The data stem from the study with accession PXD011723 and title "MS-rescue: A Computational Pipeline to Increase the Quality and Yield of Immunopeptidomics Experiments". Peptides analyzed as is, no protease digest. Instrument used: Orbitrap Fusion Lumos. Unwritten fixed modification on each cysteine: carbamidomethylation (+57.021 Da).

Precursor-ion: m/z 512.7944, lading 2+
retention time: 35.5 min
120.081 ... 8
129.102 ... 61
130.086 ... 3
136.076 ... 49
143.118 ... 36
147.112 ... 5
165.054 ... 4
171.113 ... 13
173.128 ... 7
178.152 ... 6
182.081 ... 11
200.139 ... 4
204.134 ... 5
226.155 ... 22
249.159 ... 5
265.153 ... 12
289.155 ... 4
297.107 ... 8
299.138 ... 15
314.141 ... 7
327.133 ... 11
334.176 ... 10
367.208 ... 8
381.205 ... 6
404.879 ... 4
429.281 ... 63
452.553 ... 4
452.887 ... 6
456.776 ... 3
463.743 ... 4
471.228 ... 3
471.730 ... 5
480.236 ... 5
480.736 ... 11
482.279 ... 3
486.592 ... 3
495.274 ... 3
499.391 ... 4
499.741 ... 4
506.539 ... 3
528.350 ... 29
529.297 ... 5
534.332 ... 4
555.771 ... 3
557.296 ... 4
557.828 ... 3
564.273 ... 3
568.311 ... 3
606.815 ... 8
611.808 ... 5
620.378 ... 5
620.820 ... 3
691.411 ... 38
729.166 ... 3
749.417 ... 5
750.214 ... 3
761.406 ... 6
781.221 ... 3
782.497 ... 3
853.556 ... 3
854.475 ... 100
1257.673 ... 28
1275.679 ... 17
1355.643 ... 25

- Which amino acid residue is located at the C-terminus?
  K = lysine.

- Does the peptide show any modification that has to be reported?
  No reportable modification.

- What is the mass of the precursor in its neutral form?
  1023.574 Da, calculated as (m/z − 1.00728) × 2.

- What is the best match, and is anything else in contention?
  GIYYVPKGK (99%)

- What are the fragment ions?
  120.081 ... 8 [n/a]
129.102 ... 61 [y(1)-H2O]
130.086 ... 3 [y(1)-NH3]
136.076 ... 49 [imm. Y]
143.118 ... 36 [a(2)]
147.112 ... 5 [y(1)]
165.054 ... 4 [n/a]
171.113 ... 13 [b(2)]
173.128 ... 7 [n/a]
178.152 ... 6 [n/a]
182.081 ... 11 [n/a]
200.139 ... 4 [n/a]
204.134 ... 5 [y(2)]
226.155 ... 22 [int(PK)]
249.159 ... 5 [n/a]
265.153 ... 12 [n/a]
289.155 ... 4 [n/a]
297.107 ... 8 [n/a]
299.138 ... 15 [int(YY-CO)]
314.141 ... 7 [n/a]
327.133 ... 11 [int(YY)]
334.176 ... 10 [b(3)]
367.208 ... 8 [n/a]
381.205 ... 6 [n/a]
404.879 ... 4 [n/a]
429.281 ... 63 [y(4)]
452.553 ... 4 [n/a]
452.887 ... 6 [n/a]
456.776 ... 3 [n/a]
463.743 ... 4 [n/a]
471.228 ... 3 [n/a]
471.730 ... 5 [n/a]
480.236 ... 5 [n/a]
480.736 ... 11 [n/a]
482.279 ... 3 [n/a]
486.592 ... 3 [n/a]
495.274 ... 3 [n/a]
499.391 ... 4 [n/a]
499.741 ... 4 [n/a]
506.539 ... 3 [n/a]
528.350 ... 29 [y(5)]
529.297 ... 5 [n/a]
534.332 ... 4 [n/a]
555.771 ... 3 [n/a]
557.296 ... 4 [n/a]
557.828 ... 3 [n/a]
564.273 ... 3 [n/a]
568.311 ... 3 [n/a]
606.815 ... 8 [n/a]
611.808 ... 5 [n/a]
620.378 ... 5 [n/a]
620.820 ... 3 [n/a]
691.411 ... 38 [y(6)]
729.166 ... 3 [n/a]
749.417 ... 5 [n/a]
750.214 ... 3 [n/a]
761.406 ... 6 [n/a]
781.221 ... 3 [n/a]
782.497 ... 3 [n/a]
853.556 ... 3 [n/a]
854.475 ... 100 [y(7)]
1257.673 ... 28 [n/a]
1275.679 ... 17 [n/a]
1355.643 ... 25 [n/a]

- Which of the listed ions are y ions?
  y1, y2, y4, y5, y6 and y7.

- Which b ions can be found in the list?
  b2 and b3.